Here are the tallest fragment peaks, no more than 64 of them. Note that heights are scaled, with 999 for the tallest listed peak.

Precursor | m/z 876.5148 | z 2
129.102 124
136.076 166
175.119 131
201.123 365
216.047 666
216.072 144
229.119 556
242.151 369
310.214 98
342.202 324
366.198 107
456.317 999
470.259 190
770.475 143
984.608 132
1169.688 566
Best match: DLLQLGQTLSQVPVIK
Posterior probability: 0.90
Modified residues: none; Chemical formula: C79H138N20O24; Calculated mass: 1751.0193 Da; Precursor error: -2.4 ppm; Observed mass: 1751.015 Da; Order not shown by the fragments: D1-L2, G6-Q7, T8-L9, S10-V12, P13-K16
Ions assigned:
456.317 → y4+
1169.688 → y11+
229.119 → b2+
242.151 → internal LQ
201.123 → a2+
342.202 → b3+
470.259 → b4+
770.475 → y7+
984.608 → y9+
129.102 → y1-H2O+
310.214 → internal PVI

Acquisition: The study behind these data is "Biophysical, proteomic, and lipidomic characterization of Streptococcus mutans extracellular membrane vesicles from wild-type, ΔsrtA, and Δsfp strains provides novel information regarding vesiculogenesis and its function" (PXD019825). The sample analysed here came from Streptococcus mutans serotype C. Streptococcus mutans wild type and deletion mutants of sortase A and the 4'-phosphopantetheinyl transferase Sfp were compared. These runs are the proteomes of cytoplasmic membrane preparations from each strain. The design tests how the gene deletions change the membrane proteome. Recorded for this sample: material: cytoplasmic membrane; medium: Terleckyj defined medium; genotype: srtA deletion. The protein sample was treated with trypsin for digestion. MS instrument: Q Exactive HF.